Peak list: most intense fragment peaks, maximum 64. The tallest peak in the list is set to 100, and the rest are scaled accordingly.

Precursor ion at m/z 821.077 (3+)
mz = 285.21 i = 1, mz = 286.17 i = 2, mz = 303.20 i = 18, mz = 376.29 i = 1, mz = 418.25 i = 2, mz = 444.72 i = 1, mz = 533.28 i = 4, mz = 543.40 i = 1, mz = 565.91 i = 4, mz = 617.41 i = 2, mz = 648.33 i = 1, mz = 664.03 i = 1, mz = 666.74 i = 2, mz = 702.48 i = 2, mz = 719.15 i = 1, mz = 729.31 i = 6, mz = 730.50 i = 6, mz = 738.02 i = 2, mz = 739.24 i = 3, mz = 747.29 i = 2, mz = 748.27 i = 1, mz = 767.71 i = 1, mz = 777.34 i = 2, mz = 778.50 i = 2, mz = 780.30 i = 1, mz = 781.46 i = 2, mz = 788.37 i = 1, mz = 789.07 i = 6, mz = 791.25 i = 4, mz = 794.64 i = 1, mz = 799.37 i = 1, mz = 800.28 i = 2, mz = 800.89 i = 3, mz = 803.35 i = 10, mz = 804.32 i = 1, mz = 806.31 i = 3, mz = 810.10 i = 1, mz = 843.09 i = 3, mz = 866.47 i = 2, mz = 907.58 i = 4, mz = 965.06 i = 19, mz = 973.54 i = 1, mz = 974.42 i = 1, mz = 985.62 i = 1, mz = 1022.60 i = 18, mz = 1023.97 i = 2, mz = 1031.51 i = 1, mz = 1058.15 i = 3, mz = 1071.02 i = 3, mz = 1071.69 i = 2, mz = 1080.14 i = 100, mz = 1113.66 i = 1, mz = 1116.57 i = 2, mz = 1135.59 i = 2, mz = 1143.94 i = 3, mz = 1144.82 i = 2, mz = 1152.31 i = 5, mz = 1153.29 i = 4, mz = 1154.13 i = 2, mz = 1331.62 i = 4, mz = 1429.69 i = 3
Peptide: (tmt)-GQTTLPFRPVTQEEDDDQR
ID confidence: 0.99
Molecular formula: C101[13C]4H166N29[15N]O38 | Theoretical neutral mass: 2460.2084 Da | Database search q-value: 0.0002 | Measured neutral mass: 2460.209 Da | Residues whose order the peaks leave open: G1-T4, P6-R8, P9-E13, Q18-R19
Interpreted peaks: 303.20 (y2); 418.25 (y3); 533.28 (y4); 1331.62 (y11); 617.41 (b4); 730.50 (b5); 565.91 (b8++); 843.09 (b13++); 907.58 (b14++); 965.06 (b15++); 1022.60 (b16++); 1080.14 (b17++); 1071.02 (b17-H2O++); 702.48 (a5)

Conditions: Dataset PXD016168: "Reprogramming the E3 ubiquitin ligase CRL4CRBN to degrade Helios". Taxon: Homo sapiens. Enzymatic digestion was performed using trypsin. The mass spectrometer used was Orbitrap Fusion Lumos, with CID as the fragmentation method. Low-resolution MS/MS; allow 0.5 m/z on fragment masses.